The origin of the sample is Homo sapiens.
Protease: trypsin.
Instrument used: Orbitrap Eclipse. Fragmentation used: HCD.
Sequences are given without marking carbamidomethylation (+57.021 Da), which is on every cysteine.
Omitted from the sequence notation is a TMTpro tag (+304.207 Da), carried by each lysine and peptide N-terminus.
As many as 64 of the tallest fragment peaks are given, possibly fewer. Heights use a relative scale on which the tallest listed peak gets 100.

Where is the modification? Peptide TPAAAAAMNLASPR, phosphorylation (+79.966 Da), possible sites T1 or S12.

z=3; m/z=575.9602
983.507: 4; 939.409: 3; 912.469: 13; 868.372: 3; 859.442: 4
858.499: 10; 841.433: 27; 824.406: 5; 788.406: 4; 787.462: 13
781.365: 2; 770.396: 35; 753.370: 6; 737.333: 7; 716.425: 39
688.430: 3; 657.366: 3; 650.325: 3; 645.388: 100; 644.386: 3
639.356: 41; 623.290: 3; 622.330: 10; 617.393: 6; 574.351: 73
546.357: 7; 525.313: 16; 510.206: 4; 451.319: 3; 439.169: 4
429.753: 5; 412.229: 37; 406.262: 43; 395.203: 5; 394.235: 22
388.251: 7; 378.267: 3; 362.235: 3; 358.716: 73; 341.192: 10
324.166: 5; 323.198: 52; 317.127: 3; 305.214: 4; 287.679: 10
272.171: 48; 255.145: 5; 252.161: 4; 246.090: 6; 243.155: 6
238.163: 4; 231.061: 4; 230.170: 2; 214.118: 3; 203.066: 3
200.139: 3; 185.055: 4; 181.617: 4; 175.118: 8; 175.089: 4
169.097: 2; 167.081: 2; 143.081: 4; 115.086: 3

On the basis of b1 at 406.262, b3 at 574.351 and b4 at 645.388, the site that fits is S12, not T1. TPAAAAAMNLAS(+79.97)PR, modified at S12.

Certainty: secure, 99%
Fragment ions:
- 115.086: internal-AA-CO
- 143.081: internal-AA
- 169.097: internal-PA
- 175.118: y1
- 214.118: internal-AAA
- 246.090: internal-MN
- 255.145: y2-NH3
- 272.171: y2
- 305.214: cleaved tag
- 317.127: internal-AMN
- 341.192: y3-H3PO4
- 378.267: a1
- 406.262: b1
- 412.229: y4-H3PO4
- 439.169: y3
- 510.206: y4
- 525.313: y5-H3PO4
- 546.357: a3
- 574.351: b3
- 617.393: a4
- 623.290: y5
- 639.356: y6-H3PO4
- 645.388: b4
- 688.430: a5
- 716.425: b5
- 737.333: y6
- 770.396: y7-H3PO4
- 787.462: b6
- 841.433: y8-H3PO4
- 858.499: b7
- 868.372: y7
- 912.469: y9-H3PO4
- 939.409: y8
- 983.507: y10-H3PO4